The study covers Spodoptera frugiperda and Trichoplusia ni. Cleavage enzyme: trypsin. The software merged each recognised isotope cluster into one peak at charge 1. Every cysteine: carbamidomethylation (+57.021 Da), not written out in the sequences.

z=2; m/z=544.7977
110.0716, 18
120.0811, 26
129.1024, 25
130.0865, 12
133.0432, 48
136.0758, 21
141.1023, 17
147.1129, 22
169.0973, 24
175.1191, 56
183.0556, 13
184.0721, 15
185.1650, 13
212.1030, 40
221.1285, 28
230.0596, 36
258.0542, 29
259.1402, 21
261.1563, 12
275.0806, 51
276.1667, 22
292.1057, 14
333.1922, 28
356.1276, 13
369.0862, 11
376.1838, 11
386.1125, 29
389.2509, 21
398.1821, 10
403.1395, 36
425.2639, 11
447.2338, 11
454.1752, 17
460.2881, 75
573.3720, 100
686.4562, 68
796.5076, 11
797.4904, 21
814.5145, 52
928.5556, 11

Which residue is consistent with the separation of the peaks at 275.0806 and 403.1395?
The match is glutamine (Q): gap 128.0589, residue mass 128.0586.

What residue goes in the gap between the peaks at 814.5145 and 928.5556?
Spacing 114.0411 -> asparagine (N), residue mass 114.0429.

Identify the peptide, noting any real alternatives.
CNQLLAITR
Confidence: 99%

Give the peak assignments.
573.3720 is y5, 460.2881 is y4, 686.4562 is y6, 175.1191 is y1, 814.5145 is y7, 275.0806 is b2, 133.0432 is a1, 403.1395 is b3, 386.1125 is b3-NH3, 258.0542 is b2-NH3, 276.1667 is y2, 389.2509 is y3, 259.1402 is y2-NH3, 797.4904 is y7-NH3, 796.5076 is y7-H2O, 928.5556 is y8